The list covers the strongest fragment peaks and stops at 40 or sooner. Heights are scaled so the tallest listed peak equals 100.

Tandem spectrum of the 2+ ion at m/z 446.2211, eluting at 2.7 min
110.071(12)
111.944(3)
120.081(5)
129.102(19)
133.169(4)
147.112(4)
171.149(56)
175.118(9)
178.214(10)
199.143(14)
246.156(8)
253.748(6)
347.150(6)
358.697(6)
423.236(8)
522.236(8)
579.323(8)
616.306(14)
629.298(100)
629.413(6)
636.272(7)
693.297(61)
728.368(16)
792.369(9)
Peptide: VVGNM(ox)EAR
How sure: high, 99%
Mods: oxidation on M5; Calculated monoisotopic mass: 890.4280 Da; Explained intensity: 74%; Order taken from the database: M5-E6
Ions assigned: {"171.15": "a(2)", "175.12": "y(1)", "199.14": "b(2)", "246.16": "y(2)", "347.15": "y(6)++", "522.24": "y(4)", "629.30": "y(6)-CH4SO", "636.27": "y(5)", "693.30": "y(6)", "728.37": "y(7)-CH4SO", "792.37": "y(7)"}

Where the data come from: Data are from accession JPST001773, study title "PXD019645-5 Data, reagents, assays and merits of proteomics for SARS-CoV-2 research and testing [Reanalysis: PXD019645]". The proteins were cleaved with trypsin. The peptides were measured on Orbitrap Fusion Lumos.